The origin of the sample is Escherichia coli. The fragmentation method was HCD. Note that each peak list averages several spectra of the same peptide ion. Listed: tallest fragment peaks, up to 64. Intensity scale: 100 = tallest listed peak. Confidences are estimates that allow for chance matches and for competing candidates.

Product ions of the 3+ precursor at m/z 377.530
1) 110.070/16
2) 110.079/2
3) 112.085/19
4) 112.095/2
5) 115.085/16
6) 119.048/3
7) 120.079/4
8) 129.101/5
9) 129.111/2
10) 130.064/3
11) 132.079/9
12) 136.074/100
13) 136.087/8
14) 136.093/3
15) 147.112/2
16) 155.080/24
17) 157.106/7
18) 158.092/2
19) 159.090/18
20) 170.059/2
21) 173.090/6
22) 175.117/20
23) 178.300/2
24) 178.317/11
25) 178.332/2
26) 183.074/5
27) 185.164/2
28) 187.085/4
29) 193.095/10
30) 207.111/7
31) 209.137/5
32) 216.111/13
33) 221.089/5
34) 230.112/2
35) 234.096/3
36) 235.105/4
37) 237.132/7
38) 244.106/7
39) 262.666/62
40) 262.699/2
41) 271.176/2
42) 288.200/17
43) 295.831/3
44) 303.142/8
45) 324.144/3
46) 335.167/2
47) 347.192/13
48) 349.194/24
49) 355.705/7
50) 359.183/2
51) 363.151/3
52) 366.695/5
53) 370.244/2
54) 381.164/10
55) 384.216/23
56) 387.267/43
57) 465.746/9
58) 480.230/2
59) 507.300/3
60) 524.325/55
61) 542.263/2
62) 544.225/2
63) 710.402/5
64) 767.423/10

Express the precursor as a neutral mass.
The m/z less the proton mass (1.00728), all multiplied by 3, is 1129.568 Da.

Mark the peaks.
175.12 [y1], 288.20 [y2], 387.27 [y3], 524.33 [y4], 262.67 [y4 2+], 710.40 [y5], 355.71 [y5 2+], 767.42 [y6], 384.22 [y6 2+], 465.75 [y7 2+], 157.11 [y1-H2O], 158.09 [y1-NH3], 271.18 [y2-NH3], 136.09 [y2-NH3 2+], 370.24 [y3-NH3], 507.30 [y4-NH3], 347.19 [y5-NH3 2+], 183.07 [b2-H2O], 173.09 [a2], 193.10 [internal-YG-CO], 207.11 [internal-AY-CO], 209.14 [internal-HV-CO], 216.11 [internal-GW-CO], 221.09 [internal-YG], 235.11 [internal-AY], 237.13 [internal-HV], 244.11 [internal-GW], 324.14 [internal-WH], 381.16 [internal-GWH], 480.23 [internal-GWHV], 544.23 [internal-YGWH], 110.07 [imm(H)], 112.09 [imm(R-NH3)], 129.11 [imm(R)], 136.07 [imm(Y)], 159.09 [imm(W)]

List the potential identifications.
EAYGWHVIR (0.99)

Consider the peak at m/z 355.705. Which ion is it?
The annotation at m/z 355.705 is y5 2+, which stands for the last 5 residues (WHVIR), charge 2+.

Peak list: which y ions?
y1, y2, y3, y4, y5, y6 and y7.

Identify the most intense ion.
You are looking at imm(Y) at m/z 136.074, which corresponds to the immonium ion of tyrosine.